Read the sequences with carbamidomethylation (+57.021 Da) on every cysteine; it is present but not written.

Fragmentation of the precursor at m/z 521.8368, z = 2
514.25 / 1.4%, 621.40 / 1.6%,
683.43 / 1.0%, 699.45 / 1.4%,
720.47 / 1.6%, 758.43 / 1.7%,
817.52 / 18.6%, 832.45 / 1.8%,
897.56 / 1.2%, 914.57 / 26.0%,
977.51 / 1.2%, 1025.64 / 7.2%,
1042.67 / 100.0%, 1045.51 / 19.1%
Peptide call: KPPVFLK(+86.04)K (moderate, 75%); else KPPVFLKK(+86.04) (very low, 15%)
The fragments leave the site open.
Species: Mus musculus
Neutral mass: 1041.659 Da
Ions assigned (top candidate):
* 621.40 = y4
* 720.47 = y5
* 817.52 = y6
* 897.56 = y7-NH3
* 914.57 = y7
* 1042.67 = precursor

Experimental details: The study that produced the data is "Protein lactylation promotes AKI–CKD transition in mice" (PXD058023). This one is from Mus musculus. The sample: material: kidney. Proteins were subjected to digestion with trypsin. Acquired on timsTOF Pro. Fragments with a clear isotope pattern were recalculated as singly charged ions.